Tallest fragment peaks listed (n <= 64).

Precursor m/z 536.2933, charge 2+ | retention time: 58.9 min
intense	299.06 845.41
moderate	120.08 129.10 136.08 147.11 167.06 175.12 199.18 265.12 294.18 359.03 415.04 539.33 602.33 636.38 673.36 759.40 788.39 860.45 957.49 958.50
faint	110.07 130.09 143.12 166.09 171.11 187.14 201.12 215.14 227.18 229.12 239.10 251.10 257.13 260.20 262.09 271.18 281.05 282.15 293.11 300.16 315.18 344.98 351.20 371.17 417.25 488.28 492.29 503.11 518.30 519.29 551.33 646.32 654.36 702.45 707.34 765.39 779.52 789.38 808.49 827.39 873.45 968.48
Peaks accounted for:
845.41 → y8
199.18 → a2
673.36 → y6
958.50 → y9
175.12 → y1
788.39 → y7
602.33 → y5
227.18 → b2
488.28 → y4
171.11 → int LG
417.25 → y3
143.12 → int LG-CO
257.13 → int ANA
Putative IDs: {"LLGDANALER": "99%"}
Calculated mass: 1070.5720 Da | Backbone bonds with an ion: 8 of 9 | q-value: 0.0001 | Neutral mass: 1070.572 Da | Order not shown by the fragments: L8-E9

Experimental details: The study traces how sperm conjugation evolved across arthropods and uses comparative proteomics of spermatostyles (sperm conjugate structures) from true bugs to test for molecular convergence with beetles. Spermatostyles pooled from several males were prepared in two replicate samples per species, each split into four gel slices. The sample: organism: Cuerna striata; material: spermatostyles (pooled from several males); extract: SDS-PAGE gel slice, in-gel tryptic digest; fraction: gel slice 2. The digest was prepared with trypsin. The mass spectrometer was Orbitrap Fusion Lumos.